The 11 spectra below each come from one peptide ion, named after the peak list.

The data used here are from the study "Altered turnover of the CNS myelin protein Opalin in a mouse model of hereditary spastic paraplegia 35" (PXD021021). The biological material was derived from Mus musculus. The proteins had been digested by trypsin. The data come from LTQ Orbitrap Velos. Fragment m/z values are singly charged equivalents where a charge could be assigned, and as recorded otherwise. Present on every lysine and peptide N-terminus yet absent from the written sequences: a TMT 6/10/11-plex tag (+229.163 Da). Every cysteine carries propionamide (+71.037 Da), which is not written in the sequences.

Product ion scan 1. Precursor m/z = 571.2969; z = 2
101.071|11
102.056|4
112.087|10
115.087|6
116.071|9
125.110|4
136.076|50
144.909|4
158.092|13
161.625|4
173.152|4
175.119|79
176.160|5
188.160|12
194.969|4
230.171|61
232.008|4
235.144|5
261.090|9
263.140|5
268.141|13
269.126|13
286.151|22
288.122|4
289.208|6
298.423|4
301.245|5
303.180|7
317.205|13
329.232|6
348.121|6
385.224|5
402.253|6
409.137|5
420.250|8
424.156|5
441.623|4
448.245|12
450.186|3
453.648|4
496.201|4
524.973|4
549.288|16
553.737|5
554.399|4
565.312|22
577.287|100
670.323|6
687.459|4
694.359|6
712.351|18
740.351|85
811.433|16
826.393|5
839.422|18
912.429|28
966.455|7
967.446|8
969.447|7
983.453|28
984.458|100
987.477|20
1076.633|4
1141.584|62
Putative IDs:
  SMEYVQR, probability 0.99
PTMs: only the fixed ones
Precursor mass error: -0.7 ppm
Annotation:
175.119 y1 +R
303.180 y2 +Q
402.253 y3 +V
565.312 y4 +Y
694.359 y5 +E
317.205 b1 +S
448.245 b2 +M
577.287 b3 +E
740.351 b4 +Y
839.422 b5 +V
158.092 y1-NH3
286.151 y2-NH3
385.224 y3-NH3
289.208 a1
420.250 a2
549.288 a3
235.144 int. YV-CO
261.090 int. ME
263.140 int. YV
424.156 int. MEY
101.071 Imm-Q
102.056 Imm-E
112.087 Imm-R-NH3
136.076 Imm-Y
230.171 cleaved tag

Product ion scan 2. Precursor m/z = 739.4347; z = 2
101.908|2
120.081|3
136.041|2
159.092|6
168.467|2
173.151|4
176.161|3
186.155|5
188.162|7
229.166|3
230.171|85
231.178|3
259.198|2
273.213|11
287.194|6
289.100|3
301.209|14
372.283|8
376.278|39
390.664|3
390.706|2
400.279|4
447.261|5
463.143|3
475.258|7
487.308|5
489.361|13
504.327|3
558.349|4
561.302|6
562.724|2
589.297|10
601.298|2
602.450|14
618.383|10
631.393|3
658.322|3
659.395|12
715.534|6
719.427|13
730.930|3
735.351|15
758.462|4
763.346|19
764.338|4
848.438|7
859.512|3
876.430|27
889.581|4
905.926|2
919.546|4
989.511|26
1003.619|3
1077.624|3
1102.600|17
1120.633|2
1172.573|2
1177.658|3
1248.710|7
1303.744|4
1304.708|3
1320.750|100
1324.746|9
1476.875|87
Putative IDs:
  ACNCLLLK, probability 0.99
PTMs: only the fixed ones
Precursor mass error: -0.9 ppm
Annotation:
376.278 y1 +K
489.361 y2 +L
602.450 y3 +L
715.534 y4 +L
889.581 y5 +C
1003.619 y6 +N
1177.658 y7 +C
301.209 b1 +A
475.258 b2 +C
589.297 b3 +N
763.346 b4 +C
876.430 b5 +L
989.511 b6 +L
1102.600 b7 +L
273.213 a1
447.261 a2
561.302 a3
735.351 a4
848.438 a5
730.930 p-NH3²⁺
463.143 int. CNC
230.171 cleaved tag

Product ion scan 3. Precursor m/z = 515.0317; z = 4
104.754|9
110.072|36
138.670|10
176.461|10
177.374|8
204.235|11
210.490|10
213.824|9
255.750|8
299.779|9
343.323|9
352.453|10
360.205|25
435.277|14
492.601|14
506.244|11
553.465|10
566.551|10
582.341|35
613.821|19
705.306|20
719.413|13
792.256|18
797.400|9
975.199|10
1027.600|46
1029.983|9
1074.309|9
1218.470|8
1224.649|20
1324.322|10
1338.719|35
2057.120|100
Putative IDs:
  CGEDYKLHFIFR, probability 0.90
PTMs: only the fixed ones
Precursor mass error: +0.3 ppm
Annotation:
435.277 y3 +IFR
582.341 y4 +F
719.413 y5 +H
360.205 y5²⁺
705.306 b4
1338.719 b7 +YKL
492.601 b8³⁺ +H
2057.120 p
110.072 Imm-H

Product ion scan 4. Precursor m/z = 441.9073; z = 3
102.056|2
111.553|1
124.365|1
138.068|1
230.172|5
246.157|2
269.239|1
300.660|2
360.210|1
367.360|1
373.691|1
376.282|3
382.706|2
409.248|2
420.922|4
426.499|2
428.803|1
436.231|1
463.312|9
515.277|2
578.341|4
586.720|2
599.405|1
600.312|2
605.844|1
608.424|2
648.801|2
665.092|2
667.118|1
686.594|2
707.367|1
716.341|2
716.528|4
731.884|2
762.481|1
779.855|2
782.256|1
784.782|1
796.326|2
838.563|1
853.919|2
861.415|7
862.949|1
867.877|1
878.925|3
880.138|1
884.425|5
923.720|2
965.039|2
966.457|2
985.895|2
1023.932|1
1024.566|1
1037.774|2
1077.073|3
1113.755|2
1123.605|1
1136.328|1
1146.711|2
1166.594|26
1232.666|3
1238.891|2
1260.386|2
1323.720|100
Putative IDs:
  CRGEDSK, probability 0.90
PTMs: only the fixed ones
Precursor mass error: -1.3 ppm
Annotation:
376.282 y1 +K
463.312 y2 +S
578.341 y3 +D
382.706 y5²⁺ +GE
373.691 b4²⁺
861.415 b5 +D
600.312 b3-NH3
300.660 b3-NH3²⁺
436.231 p-NH3³⁺
1323.720 p
102.056 Imm-E
230.172 cleaved tag

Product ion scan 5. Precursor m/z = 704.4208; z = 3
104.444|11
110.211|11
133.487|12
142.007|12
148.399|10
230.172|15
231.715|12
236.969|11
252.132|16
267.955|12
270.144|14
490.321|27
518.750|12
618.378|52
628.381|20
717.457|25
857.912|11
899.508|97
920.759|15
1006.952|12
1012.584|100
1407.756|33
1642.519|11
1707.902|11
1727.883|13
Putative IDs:
  VVAEVGDIPTALVQNK, probability 0.90
PTMs: only the fixed ones
Precursor mass error: +0.1 ppm
Annotation:
490.321 y2 +NK
618.378 y3 +Q
717.457 y4 +V
628.381 b4
899.508 b7 +VGD
1012.584 b8 +I
270.144 int. PTA
230.172 cleaved tag

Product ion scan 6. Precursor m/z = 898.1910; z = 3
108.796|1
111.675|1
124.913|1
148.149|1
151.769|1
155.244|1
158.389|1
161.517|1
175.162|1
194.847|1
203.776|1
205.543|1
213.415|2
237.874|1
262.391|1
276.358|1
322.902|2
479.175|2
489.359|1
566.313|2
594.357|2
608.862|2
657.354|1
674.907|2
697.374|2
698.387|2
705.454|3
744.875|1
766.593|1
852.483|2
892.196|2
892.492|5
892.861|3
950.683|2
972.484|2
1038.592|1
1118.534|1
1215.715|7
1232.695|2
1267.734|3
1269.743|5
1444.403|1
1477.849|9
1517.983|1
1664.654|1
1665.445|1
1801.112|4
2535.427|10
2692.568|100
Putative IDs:
  LCFLDKVEPQATISEIK, probability 0.90
PTMs: only the fixed ones
Precursor mass error: +0.8 ppm
Annotation:
489.359 y2 +IK
1215.715 y9
674.907 b7²⁺
1477.849 b8 +E
892.196 p-H2O³⁺
2692.568 p

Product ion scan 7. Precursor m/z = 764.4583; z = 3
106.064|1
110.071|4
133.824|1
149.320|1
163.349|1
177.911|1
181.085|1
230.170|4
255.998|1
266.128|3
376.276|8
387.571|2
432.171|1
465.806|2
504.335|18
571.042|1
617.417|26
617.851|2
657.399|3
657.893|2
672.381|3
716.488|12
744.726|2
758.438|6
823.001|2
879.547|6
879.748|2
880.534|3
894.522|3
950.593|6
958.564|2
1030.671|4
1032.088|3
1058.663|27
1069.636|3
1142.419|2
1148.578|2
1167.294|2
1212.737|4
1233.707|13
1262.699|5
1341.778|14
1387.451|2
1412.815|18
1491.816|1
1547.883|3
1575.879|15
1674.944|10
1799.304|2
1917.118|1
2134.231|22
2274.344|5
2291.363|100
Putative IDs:
  LKETQPGEAYVIQK, probability 0.99
PTMs: only the fixed ones
Precursor mass error: +1.1 ppm
Annotation:
376.276 y1 +K
504.335 y2 +Q
617.417 y3 +I
716.488 y4 +V
879.547 y5 +Y
950.593 y6 +A
1233.707 y9 +PGE
465.806 b4²⁺
1058.663 b5 +Q
1212.737 b7 +PG
1341.778 b8 +E
1412.815 b9 +A
1575.879 b10 +Y
1674.944 b11 +V
894.522 b12²⁺ +I
672.381 y10-H2O²⁺
1030.671 a5
1547.883 a10
2291.363 p
230.170 cleaved tag

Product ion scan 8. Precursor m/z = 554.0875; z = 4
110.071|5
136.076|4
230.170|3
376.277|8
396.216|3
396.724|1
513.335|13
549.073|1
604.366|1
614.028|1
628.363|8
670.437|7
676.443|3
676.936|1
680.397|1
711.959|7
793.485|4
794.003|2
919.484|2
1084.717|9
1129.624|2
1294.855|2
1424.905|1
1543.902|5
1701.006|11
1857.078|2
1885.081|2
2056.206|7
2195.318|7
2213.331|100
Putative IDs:
  VLLDGKPIGAYDHK, probability 0.99
PTMs: only the fixed ones
Precursor mass error: +0.9 ppm
Annotation:
376.277 y1 +K
513.335 y2 +H
628.363 y3 +D
396.216 y4²⁺ +Y
919.484 y6 +GA
1129.624 y8 +PI
1543.902 y10 +GK
1885.081 y13 +LLD
670.437 b4
1084.717 b6 +GK
1294.855 b8 +PI
676.443 b9²⁺ +G
711.959 b10²⁺ +A
793.485 b11²⁺ +Y
1701.006 b12 +D
2213.331 p
110.071 Imm-H
136.076 Imm-Y
230.170 cleaved tag

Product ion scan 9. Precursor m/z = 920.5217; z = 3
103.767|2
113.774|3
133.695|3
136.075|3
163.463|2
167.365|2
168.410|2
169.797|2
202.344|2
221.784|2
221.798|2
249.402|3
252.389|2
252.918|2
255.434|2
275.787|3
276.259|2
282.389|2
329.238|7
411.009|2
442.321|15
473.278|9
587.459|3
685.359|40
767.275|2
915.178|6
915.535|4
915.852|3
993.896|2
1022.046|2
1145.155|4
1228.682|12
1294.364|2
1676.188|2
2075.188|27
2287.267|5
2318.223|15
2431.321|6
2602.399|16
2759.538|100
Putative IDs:
  VLPGLYLGNFIDAKDPDQLGR, probability 0.90
PTMs: only the fixed ones
Precursor mass error: +0.3 ppm
Annotation:
473.278 y4
685.359 y6 +PD
1228.682 y9 +AKD
2318.223 y19
2431.321 y20 +L
329.238 b1 +V
442.321 b2 +L
2075.188 b15
2287.267 b17 +PD
2759.538 p
136.075 Imm-Y

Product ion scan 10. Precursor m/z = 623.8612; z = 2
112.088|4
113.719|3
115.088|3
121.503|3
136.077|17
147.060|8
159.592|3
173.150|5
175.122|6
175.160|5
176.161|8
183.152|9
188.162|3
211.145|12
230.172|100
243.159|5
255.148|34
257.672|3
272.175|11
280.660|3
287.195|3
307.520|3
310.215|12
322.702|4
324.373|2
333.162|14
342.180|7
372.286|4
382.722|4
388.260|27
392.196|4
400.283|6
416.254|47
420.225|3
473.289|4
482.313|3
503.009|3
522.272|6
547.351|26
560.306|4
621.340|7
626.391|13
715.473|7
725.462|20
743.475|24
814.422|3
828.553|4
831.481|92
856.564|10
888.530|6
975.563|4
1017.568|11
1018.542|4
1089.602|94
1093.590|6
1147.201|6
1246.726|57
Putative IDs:
  WPIVYSPR, probability 0.99
PTMs: only the fixed ones
Precursor mass error: +0.5 ppm
Annotation:
175.122 y1 +R
272.175 y2 +P
522.272 y4 +YS
621.340 y5 +V
831.481 y7 +PI
416.254 b1 +W
626.391 b3 +PI
725.462 b4 +V
888.530 b5 +Y
975.563 b6 +S
255.148 y2-NH3
342.180 y3-NH3
388.260 a1
1246.726 p
310.215 int. PIV
112.088 Imm-R-NH3
136.077 Imm-Y
230.172 cleaved tag

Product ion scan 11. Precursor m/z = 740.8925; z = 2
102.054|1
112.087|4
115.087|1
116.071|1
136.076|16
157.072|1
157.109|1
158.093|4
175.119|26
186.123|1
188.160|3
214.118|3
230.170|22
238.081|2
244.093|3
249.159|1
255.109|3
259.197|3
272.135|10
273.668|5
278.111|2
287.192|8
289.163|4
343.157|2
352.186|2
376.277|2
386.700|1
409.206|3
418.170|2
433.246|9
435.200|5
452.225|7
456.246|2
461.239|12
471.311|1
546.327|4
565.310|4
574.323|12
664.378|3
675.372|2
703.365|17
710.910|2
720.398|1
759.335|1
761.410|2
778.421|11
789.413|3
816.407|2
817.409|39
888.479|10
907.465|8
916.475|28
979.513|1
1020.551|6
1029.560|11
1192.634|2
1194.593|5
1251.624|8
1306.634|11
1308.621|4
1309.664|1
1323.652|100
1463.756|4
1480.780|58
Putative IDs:
  GCIENVIYNR, probability 0.99
PTMs: only the fixed ones
Precursor mass error: -0.2 ppm
Annotation:
175.119 y1 +R
289.163 y2 +N
452.225 y3 +Y
565.310 y4 +I
664.378 y5 +V
778.421 y6 +N
907.465 y7 +E
1020.551 y8 +I
1194.593 y9 +C
287.192 b1 +G
461.239 b2 +C
574.323 b3 +I
703.365 b4 +E
817.409 b5 +N
916.475 b6 +V
1029.560 b7 +I
1192.634 b8 +Y
157.109 y1-H2O
158.093 y1-NH3
272.135 y2-NH3
435.200 y3-NH3
259.197 a1
433.246 a2
546.327 a3
675.372 a4
789.413 a5
888.479 a6
1480.780 p
186.123 int. NV-CO
214.118 int. NV
244.093 int. EN
278.111 int. YN
456.246 int. IENV
102.054 Imm-E
112.087 Imm-R-NH3
136.076 Imm-Y
230.170 cleaved tag